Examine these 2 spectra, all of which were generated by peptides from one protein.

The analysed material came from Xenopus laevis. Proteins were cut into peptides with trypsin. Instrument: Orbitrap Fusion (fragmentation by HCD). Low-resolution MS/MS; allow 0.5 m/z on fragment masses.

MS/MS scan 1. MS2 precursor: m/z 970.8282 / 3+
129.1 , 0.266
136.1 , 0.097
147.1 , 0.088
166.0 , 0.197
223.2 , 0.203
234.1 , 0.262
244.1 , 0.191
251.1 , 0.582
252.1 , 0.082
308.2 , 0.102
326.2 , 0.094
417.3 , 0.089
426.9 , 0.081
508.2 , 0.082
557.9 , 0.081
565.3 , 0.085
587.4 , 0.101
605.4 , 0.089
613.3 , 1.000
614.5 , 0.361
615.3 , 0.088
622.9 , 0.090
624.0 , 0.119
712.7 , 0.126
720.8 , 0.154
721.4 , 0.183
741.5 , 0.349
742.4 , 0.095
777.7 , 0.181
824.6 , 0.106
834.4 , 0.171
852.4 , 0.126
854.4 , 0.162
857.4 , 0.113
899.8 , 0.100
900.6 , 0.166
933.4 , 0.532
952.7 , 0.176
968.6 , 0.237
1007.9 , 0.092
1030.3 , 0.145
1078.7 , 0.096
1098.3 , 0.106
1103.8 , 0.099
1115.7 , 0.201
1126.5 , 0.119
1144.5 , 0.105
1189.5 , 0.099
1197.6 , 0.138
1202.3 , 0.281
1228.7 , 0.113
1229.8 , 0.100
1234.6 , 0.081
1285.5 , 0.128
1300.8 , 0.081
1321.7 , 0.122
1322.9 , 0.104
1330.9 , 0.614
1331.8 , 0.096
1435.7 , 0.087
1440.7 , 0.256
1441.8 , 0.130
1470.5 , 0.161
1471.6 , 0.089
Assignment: LHGTVDTQFIDENPDLFNLKPVQNR (prob. 99%)
Annotated peaks: 613.3 = y5, 1330.9 = y23++, 251.1 = b2, 933.4 = y24+++, 614.5 = y5 isotope, 741.5 = y6, 1202.3 = y20++, 1440.7 = y12, 968.6 = y8, 223.2 = a2, 1115.7 = y9, 854.4 = y7, 1470.5 = b13, 720.8 = y12++, 1030.3 = y17++, 1441.8 = y12 isotope, 852.4 = b8, 1321.7 = y23-H2O++, 1228.7 = y10, 1144.5 = y19++, 308.2 = b3, 1229.8 = y10 isotope, 899.8 = y15++, 742.4 = y6 isotope, 417.3 = y3, 1471.6 = b13 isotope, 508.2 = b5, 426.9 = b8++

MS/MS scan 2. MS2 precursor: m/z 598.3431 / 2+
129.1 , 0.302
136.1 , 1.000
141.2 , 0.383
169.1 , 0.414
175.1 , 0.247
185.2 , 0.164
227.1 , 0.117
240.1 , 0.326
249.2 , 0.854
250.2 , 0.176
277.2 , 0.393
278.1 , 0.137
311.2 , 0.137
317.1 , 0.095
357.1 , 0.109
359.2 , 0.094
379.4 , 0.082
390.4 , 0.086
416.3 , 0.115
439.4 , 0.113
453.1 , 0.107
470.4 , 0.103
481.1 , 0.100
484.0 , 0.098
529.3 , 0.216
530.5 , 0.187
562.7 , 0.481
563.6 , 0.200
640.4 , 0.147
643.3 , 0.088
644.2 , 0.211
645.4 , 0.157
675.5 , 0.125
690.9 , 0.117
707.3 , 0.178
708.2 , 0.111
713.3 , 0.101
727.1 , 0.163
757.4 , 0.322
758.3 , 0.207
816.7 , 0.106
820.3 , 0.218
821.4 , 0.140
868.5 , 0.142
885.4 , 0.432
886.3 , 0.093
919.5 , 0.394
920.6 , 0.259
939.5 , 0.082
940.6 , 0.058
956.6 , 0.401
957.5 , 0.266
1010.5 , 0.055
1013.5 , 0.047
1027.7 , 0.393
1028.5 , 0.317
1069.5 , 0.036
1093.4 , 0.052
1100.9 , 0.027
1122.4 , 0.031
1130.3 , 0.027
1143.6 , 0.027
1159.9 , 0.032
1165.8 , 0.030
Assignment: APAAQLDLQLR (prob. 99%)
Annotated peaks: 562.7 = y10++, 885.4 = y7, 169.1 = b2, 956.6 = y8, 1027.7 = y9, 141.2 = a2, 240.1 = b3, 757.4 = y6, 1028.5 = y9 isotope, 957.5 = y8 isotope, 175.1 = y1, 529.3 = y4, 644.2 = y5, 868.5 = y7-NH3, 311.2 = b4, 416.3 = y3, 886.3 = y7 isotope, 939.5 = y8-NH3, 379.4 = y6++, 940.6 = y8-NH3 isotope, 1010.5 = y9-NH3

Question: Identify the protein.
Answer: Pyruvate carboxylase (pc.L, A0A974D4L2).

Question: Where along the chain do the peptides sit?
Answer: APAAQLDLQLR (278-288), LHGTVDTQFIDENPDLFNLKPVQNR (472-496).

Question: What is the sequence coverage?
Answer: 36 of 1177 residues; coverage 3%.